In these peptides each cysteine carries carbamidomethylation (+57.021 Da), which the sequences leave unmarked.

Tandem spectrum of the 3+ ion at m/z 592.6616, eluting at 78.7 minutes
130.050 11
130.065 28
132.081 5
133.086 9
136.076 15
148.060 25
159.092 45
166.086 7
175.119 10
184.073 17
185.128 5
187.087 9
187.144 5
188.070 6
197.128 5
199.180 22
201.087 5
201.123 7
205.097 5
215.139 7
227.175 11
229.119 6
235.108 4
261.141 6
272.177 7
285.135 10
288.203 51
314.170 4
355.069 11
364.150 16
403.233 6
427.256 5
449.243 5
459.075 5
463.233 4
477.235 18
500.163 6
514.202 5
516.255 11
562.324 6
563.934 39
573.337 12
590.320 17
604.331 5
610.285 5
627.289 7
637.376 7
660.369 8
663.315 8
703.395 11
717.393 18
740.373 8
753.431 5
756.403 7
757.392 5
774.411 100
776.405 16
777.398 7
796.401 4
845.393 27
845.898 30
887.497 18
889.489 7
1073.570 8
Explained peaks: y1 +R 175.119, y2 +L 288.203, y3 +D 403.233, y5 +GI 573.337, y6 +S 660.369, y7 +G 717.393, y8 +G 774.411, y9 +I 887.497, y10 +W 1073.570, b2 +II 227.175, b4 +AE 427.256, b5 +Y 590.320, b6 +I 703.395, b7 +W 889.489, y8-H2O 756.403, y8-NH3 757.392, a2 199.180, a5 562.324, internal-IA 185.128, internal-AE 201.087, internal-ID-CO 201.123, internal-ID 229.119, internal-IAE 314.170, internal-AEY 364.150, internal-YIW 463.233, internal-IAEY 477.235, immonium Y 136.076, immonium W 159.092
Sequences that fit:
- IIAEYIWIGGSGIDLR	0.99
PTMs: none
Chemical formula: C83H130N20O23
Monoisotopic mass: 1774.9618 Da
Order taken from the database: A3-E4, G12-I13

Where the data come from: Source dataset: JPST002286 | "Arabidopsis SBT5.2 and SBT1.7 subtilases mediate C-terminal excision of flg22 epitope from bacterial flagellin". The study sought Arabidopsis apoplastic proteases that cleave bacterial flagellin at the C-terminus of the flg22 epitope. Proteins secreted into submerged culture medium were separated by native two-dimensional electrophoresis, active gel pieces were found with a fluorescence-quenching substrate and identified by in-gel digestion proteomics. Flagellin digests made with medium from wild-type and subtilase mutant plants were compared, and the leaf apoplast proteome was compared with the submerged culture medium proteome. Recorded for this sample: organism: Arabidopsis thaliana; strain: Columbia; material: leaf apoplastic fluid; genotype: wild type; extract: Lys-C/trypsin digest. The proteins underwent trypsin digestion. Instrument and fragmentation method: Q Exactive, HCD.